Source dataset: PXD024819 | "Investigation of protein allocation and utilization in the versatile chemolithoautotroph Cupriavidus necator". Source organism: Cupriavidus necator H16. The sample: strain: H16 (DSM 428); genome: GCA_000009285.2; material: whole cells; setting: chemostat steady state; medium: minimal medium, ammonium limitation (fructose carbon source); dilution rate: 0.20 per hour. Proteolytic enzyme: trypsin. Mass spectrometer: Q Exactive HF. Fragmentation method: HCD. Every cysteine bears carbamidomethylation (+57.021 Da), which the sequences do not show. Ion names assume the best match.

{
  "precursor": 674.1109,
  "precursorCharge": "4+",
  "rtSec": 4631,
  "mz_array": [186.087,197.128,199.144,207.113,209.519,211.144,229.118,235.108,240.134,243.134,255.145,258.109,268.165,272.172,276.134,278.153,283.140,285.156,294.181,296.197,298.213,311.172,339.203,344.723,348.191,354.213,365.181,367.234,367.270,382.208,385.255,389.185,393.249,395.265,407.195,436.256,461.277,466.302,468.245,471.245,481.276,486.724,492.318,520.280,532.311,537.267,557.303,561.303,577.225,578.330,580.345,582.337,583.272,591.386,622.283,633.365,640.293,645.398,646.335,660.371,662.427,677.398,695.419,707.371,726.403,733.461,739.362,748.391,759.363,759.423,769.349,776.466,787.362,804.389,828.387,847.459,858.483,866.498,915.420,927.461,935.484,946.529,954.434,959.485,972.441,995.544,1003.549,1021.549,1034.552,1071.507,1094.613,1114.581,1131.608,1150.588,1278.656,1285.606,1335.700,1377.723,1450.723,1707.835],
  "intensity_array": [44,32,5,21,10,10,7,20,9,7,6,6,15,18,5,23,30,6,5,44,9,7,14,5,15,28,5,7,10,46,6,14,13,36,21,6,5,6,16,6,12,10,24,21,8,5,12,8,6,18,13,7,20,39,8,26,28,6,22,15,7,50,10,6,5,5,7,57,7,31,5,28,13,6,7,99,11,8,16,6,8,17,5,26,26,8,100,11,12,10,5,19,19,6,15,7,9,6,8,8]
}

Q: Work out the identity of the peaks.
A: b(2) 186.087 | int PV 197.128 | int VV 199.144 | int PI 211.144 | int DL 229.118 | int LE 243.134 | a(3) 255.145 | int GAE 258.109 | int PIG 268.165 | int FQ 276.134 | y(2) 278.153 | b(3) 283.140 | int QGV 285.156 | int PVP 294.181 | int VPV 296.197 | int VVV 298.213 | int NPV 311.172 | int PIGA 339.203 | a(4) 354.213 | b(4)-NH3 365.181 | int VPIG 367.234 | b(4) 382.208 | y(3)-H2O 389.185 | int PVPV 393.249 | int VPVV 395.265 | y(3) 407.195 | int PIGAE 468.245 | int DLLE 471.245 | int PVPVV 492.318 | y(4) 520.280 | y(10)-H2O++ 557.303 | b(6)-NH3 561.303 | b(6) 578.330 | int PIGAED 583.272 | int PVPVVV 591.386 | y(5) 633.365 | b(7)-NH3 660.371 | b(7) 677.398 | y(6) 748.391 | b(8) 776.466 | y(7) 847.459 | y(8) 946.529 | y(18)++ 959.485 | y(9) 1003.549 | y(10)-NH3 1114.581 | y(10) 1131.608 | y(12) 1335.700 | y(13) 1450.723 | y(16) 1707.835

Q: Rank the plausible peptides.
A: ANPVPVVVPIGAEDGFQGVVDLLEMK, probability 99%

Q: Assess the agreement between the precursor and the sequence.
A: The calculated m/z comes out at 674.1109, for an error of 0.0 ppm.

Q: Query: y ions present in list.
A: y2, y3, y4, y5, y6, y7, y8, y9, y10, y12, y13, y16 and y18.